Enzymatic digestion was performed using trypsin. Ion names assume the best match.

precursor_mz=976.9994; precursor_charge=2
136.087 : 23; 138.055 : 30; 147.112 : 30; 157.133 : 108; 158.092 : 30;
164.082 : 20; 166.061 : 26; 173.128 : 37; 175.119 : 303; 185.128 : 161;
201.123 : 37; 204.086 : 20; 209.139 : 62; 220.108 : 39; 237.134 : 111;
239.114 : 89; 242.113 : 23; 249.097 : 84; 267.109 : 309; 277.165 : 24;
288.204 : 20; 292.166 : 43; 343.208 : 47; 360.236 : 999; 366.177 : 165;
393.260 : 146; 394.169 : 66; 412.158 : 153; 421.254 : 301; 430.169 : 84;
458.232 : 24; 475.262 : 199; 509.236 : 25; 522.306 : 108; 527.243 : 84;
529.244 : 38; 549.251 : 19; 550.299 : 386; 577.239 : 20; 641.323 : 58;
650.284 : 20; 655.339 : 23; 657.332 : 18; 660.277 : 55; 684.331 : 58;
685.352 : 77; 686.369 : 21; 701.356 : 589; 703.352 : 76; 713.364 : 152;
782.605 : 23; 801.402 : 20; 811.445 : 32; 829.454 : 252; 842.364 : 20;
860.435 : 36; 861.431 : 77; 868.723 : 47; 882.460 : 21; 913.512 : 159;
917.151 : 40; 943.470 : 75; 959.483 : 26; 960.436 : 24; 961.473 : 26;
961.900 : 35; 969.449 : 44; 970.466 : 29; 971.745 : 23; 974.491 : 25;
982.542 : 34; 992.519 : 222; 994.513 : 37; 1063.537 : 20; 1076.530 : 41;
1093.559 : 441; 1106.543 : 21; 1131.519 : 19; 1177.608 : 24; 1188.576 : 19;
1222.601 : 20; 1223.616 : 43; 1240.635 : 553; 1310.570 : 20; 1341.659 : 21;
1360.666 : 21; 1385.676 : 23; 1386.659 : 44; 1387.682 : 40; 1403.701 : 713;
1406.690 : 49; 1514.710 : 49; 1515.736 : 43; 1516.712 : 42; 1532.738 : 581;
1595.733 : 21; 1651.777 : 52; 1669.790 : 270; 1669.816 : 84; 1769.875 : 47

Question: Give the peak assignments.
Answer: 157.133 = a2; 158.092 = y1-NH3; 175.119 = y1; 185.128 = b2; 209.139 = VH-CO internal; 237.134 = VH internal; 239.114 = HE-CO internal; 249.097 = HE-H2O internal; 267.109 = HE internal; 292.166 = YK internal; 343.208 = y3-NH3; 360.236 = y3; 366.177 = VHE internal; 393.260 = a4; 421.254 = b4; 430.169 = HEY internal; 458.232 = y4-NH3; 475.262 = y4; 522.306 = a5; 527.243 = PEDGK internal; 529.244 = VHEY internal; 550.299 = b5; 577.239 = HEYF internal; 684.331 = y6-NH3; 701.356 = y6; 713.364 = b6; 811.445 = y7-H2O; 829.454 = y7; 860.435 = b7; 943.470 = b8-H2O; 961.473 = b8; 974.491 = y8-H2O; 992.519 = y8; 1076.530 = y9-NH3; 1093.559 = y9; 1106.543 = b9-H2O; 1223.616 = y10-NH3; 1240.635 = y10; 1385.676 = y11-H2O; 1386.659 = y11-NH3; 1403.701 = y11; 1514.710 = y12-H2O; 1532.738 = y12; 1651.777 = y13-H2O; 1669.790 = y13

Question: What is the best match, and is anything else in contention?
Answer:
1) ALVHEYFTYKPEDGKR | 0.99

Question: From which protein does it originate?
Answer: Elongation factor 1-gamma, putative (G4LXB1), residues 395 to 410.

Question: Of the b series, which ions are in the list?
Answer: b2, b4, b5, b6, b7 and b8.